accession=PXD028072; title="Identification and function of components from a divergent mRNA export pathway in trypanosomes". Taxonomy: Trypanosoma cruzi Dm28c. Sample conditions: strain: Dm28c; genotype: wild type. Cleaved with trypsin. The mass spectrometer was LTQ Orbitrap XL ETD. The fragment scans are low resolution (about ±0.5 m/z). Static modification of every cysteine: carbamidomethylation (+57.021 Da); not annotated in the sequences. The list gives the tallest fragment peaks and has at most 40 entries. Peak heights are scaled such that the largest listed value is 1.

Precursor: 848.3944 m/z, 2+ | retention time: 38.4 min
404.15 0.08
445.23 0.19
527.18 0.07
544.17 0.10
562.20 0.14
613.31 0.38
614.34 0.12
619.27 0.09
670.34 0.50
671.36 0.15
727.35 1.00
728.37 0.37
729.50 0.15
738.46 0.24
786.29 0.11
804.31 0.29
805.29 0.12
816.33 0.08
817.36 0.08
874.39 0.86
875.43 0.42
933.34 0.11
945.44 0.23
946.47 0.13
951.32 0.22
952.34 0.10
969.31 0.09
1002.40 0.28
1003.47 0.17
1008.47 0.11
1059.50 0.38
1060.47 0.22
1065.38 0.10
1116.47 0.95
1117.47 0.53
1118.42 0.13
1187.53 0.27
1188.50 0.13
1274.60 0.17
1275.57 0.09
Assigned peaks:
404.15,b5-H2O+
445.23,y4+
562.20,b7-H2O+
613.31,y6+
614.34,y6+ M+1
619.27,b8-H2O+
670.34,y7+
671.36,y7+ M+1
727.35,y8+
728.37,y8+ M+1
738.46,y18++
804.31,b11-H2O+
805.29,b11-H2O+ M+1
874.39,y9+
875.43,y9+ M+1
945.44,y10+
946.47,y10+ M+1
951.32,b12-H2O+
952.34,b12-H2O+ M+1
969.31,b12+
1002.40,y11+
1003.47,y11+ M+1
1008.47,b13-H2O+
1059.50,y12+
1060.47,y12+ M+1
1065.38,b14-H2O+
1116.47,y13+
1117.47,y13+ M+1
1187.53,y14+
1188.50,y14+ M+1
1274.60,y15+
1275.57,y15+ M+1
Ranking:
#1 GYGGSSAGGGAFGGPAGNVR, probability 0.99
Modifications: none
Share of listed intensity explained: 92%
Cleavages seen: 12 of 19
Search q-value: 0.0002
Protein match: Probable eukaryotic initiation factor 4A (TCDM_00483, V5BS80)
Position in protein: 603-622
Protein's organism: Trypanosoma cruzi
Order taken from the database: G1-Y2, G3-S5, P15-A16, G17-R20